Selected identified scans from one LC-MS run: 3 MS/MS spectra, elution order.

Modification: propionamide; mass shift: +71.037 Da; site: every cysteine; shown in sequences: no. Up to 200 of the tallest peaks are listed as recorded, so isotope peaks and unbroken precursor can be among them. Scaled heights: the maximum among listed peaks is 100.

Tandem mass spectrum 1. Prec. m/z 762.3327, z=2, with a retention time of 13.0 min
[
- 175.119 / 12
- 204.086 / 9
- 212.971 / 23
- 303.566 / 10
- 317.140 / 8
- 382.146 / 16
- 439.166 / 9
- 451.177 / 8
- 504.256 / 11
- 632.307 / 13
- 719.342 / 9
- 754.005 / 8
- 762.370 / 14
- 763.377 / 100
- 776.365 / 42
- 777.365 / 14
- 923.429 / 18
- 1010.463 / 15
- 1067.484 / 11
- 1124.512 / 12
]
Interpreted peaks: 175.119 (y1); 504.256 (y6); 632.307 (y8); 719.342 (y9); 776.365 (y10); 923.429 (y11); 1010.463 (y12); 1067.484 (y13); 1124.512 (y14); 382.146 (b7-H2O); 439.166 (b8-H2O); 777.365 (y10 M+1)
Sequences that fit:
* GGGGGGGGGSFGSGAGGGASR: highly likely, 90%
Organism: Bos taurus; Order taken from the database: G14-A15, G16-S20

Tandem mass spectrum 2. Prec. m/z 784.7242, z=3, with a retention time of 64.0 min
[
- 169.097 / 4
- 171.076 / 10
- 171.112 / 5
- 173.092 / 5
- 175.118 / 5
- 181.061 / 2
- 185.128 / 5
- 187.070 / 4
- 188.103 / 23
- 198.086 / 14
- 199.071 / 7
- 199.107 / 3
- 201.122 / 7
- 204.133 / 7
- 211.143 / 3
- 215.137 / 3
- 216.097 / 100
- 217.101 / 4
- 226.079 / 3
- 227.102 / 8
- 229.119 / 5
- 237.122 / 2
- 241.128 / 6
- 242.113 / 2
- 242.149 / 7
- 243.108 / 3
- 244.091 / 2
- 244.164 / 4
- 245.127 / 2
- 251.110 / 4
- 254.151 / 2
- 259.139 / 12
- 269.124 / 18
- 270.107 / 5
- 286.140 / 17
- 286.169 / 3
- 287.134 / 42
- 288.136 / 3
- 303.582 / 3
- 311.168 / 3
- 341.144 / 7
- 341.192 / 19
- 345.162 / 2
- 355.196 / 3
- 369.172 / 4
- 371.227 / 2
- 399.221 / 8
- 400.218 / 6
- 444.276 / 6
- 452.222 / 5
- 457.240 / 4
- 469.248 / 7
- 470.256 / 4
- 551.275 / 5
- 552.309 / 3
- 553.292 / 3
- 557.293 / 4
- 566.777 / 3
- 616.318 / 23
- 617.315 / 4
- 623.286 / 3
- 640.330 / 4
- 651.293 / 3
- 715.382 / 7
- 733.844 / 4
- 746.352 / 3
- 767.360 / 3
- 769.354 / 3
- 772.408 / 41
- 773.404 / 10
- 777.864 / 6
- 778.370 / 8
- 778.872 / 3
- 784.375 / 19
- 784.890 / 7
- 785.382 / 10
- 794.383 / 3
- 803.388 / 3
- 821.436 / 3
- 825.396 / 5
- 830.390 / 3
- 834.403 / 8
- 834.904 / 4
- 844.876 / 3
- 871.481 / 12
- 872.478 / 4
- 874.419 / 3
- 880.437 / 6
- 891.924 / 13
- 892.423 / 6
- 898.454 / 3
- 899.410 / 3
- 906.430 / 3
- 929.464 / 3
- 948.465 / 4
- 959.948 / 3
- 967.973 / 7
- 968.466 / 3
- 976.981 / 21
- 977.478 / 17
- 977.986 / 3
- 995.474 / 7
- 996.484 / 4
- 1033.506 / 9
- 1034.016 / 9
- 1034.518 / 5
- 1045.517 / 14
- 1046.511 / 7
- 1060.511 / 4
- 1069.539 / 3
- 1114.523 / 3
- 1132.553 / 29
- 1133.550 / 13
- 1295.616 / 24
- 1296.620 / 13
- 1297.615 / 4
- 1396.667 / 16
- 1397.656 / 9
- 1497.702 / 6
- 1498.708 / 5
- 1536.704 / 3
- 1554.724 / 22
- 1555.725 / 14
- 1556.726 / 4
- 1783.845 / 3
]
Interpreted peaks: 204.133 (y2); 341.192 (y3); 469.248 (y4); 616.318 (y5); 715.382 (y6); 772.408 (y7); 871.481 (y8); 1045.517 (y9); 1132.553 (y10); 566.777 (y10++); 1295.616 (y11); 1396.667 (y12); 1497.702 (y13); 1554.724 (y14); 777.864 (y14++); 834.403 (y15++); 891.924 (y16++); 948.465 (y17++); 976.981 (y18++); 1033.506 (y19++); 216.097 (b2); 287.134 (b3); 400.218 (b4); 457.240 (b5); 452.222 (y4-NH3); 1114.523 (y10-H2O); 1536.704 (y14-H2O); 769.354 (y14-NH3++); 825.396 (y15-H2O++); 967.973 (y18-H2O++); 1060.511 (y20-NH3++); 198.086 (b2-H2O); 199.071 (b2-NH3); 269.124 (b3-H2O); 270.107 (b3-NH3); 552.309 (b6-H2O); 553.292 (b6-NH3); 188.103 (a2); 259.139 (a3); 171.112 (int IG); 173.092 (int TA); 185.128 (int AI); 201.122 (int ID-CO); 229.119 (int ID); 242.149 (int AIG); 286.140 (int GID); 399.221 (int IGID); 217.101 (b2 M+1); 288.136 (b3 M+1); 470.256 (y4 M+1); 778.370 (y14++ M+1); 778.872 (y14++ M+2); 834.904 (y15++ M+1); 872.478 (y8 M+1); 892.423 (y16++ M+1); 977.478 (y18++ M+1); 977.986 (y18++ M+2); 1034.016 (y19++ M+1); 1034.518 (y19++ M+2); 1133.550 (y10 M+1); 1296.620 (y11 M+1); 1297.615 (y11 M+2); 1498.708 (y13 M+1); 1555.725 (y14 M+1); 1556.726 (y14 M+2)
Sequences that fit:
* NTAIGIDLGTTYSCVGVFQHGK: almost certain, 99%
Organism: Bos taurus; Order taken from the database: N1-T2, G21-K22

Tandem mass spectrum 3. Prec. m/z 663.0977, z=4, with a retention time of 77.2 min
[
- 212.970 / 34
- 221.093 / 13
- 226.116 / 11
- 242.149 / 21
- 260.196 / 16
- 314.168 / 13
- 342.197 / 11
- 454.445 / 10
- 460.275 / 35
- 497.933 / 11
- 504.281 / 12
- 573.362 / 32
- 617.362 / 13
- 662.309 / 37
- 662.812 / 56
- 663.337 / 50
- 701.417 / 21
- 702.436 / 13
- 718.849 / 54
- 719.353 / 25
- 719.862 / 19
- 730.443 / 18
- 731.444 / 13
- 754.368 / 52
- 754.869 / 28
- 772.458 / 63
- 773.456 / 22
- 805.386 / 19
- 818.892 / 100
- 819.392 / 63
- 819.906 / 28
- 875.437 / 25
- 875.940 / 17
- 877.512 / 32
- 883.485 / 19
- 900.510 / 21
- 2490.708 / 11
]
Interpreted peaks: 260.196 (y2); 460.275 (y4); 573.362 (y5); 701.417 (y6); 772.458 (y7); 900.510 (y8); 718.849 (b13++); 754.368 (b14++); 818.892 (b15++); 875.437 (b16++); 883.485 (y8-NH3); 242.149 (int QI); 314.168 (int IAE); 719.353 (b13++ M+1); 754.869 (b14++ M+1); 773.456 (y7 M+1); 819.392 (b15++ M+1); 875.940 (b16++ M+1)
Sequences that fit:
* KLDGEASDLHEQIAELQAQIAELK: highly likely, 90%
Organism: Bos taurus; Order taken from the database: K1-I13, A21-E22, L23-K24

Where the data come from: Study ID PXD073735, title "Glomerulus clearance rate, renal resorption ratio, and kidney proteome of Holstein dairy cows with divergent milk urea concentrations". The sample material stems from Bos taurus. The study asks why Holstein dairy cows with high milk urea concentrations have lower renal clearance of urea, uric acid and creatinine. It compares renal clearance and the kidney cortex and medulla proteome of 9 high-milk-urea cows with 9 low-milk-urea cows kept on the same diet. Experimental condition: strain: German Holstein; material: kidney cortex and medulla; medium: total mixed ration, 15% crude protein. Proteins were cut into peptides with trypsin. The mass spectrometer was Q Exactive HF.